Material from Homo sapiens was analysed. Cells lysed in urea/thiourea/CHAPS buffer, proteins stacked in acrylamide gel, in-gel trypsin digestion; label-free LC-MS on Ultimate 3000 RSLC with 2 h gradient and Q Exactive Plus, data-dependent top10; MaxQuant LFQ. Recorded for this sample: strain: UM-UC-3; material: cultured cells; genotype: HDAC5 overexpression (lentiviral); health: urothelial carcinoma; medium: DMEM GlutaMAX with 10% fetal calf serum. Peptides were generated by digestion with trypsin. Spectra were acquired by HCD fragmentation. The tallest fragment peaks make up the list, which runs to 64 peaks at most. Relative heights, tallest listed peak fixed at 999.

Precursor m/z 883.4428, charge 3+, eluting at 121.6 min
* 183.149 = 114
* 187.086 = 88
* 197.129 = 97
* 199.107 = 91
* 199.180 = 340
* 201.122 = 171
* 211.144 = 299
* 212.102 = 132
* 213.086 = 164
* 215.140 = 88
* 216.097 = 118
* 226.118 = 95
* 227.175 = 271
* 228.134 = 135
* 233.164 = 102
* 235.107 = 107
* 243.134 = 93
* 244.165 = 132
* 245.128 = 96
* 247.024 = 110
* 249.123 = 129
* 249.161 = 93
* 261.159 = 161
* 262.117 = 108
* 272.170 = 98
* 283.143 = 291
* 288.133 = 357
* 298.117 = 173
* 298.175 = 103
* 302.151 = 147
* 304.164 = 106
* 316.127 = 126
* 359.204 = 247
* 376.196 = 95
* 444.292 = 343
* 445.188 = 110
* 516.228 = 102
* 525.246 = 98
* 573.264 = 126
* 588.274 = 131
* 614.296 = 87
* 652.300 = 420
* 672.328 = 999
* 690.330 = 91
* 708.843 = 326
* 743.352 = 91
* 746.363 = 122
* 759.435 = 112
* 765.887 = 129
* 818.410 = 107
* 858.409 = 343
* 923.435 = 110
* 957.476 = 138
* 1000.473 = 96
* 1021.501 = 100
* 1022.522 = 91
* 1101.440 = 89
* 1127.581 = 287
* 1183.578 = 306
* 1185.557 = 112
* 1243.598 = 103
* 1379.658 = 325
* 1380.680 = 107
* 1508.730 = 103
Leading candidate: EWFATFLFVQHDGLVWPSEPSR
Estimated confidence: fairly high, 90%
PTMs: none
Molecular formula: C127H174N30O33
Mass error: +7.8 ppm
Bond coverage: 7 of 21
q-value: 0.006
Protein match: Arf-GAP with Rho-GAP domain, ANK repeat and PH domain-containing protein 1 (ARAP1, Q96P48)
Residues: 1386-1407
Species: Homo sapiens
Precursor neutral mass: 2647.307 Da
Order not shown by the fragments: E1-W2, F3-Q10, H11-D12, G13-L14, P17-E19, P20-R22
Fragment assignments: 359.204 y3, 672.328 y6, 858.409 y7, 957.476 y8, 1127.581 y10, 1379.658 y12, 690.330 y12 2+, 316.127 b2, 245.128 y2-NH3, 298.117 b2-H2O, 445.188 b3-H2O, 516.228 b4-H2O, 1185.557 b20-NH3 2+, 288.133 a2